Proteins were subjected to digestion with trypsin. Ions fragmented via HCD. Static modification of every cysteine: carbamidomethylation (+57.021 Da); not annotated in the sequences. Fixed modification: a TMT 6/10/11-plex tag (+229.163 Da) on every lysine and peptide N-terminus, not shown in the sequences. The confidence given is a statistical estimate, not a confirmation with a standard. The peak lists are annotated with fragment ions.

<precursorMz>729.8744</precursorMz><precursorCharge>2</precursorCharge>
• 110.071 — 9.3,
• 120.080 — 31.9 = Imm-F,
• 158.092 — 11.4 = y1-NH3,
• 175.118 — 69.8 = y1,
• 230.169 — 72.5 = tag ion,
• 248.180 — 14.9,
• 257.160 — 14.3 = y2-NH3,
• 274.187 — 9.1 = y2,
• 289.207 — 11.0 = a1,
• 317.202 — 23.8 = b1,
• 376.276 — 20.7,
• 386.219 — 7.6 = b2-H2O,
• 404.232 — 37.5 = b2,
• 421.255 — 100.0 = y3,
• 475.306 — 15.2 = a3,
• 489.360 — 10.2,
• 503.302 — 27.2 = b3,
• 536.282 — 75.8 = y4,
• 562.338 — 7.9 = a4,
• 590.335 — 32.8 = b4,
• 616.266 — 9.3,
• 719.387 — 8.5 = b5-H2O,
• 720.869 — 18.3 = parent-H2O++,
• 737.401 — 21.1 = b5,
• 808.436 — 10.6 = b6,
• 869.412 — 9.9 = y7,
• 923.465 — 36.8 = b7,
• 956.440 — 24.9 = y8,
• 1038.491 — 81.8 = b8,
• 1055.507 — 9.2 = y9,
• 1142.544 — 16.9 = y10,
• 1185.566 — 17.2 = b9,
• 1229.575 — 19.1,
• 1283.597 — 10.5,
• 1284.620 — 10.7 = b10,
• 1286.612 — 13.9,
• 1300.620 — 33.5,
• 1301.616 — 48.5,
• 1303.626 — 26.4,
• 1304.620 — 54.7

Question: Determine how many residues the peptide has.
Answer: Residues: 11.

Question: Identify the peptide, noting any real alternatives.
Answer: SSVSFADDFVR
How sure: 99%

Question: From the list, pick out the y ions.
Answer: y1, y2, y3, y4, y7, y8, y9 and y10.

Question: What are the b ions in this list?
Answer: b1, b2, b3, b4, b5, b6, b7, b8, b9 and b10.

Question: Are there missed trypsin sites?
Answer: Zero.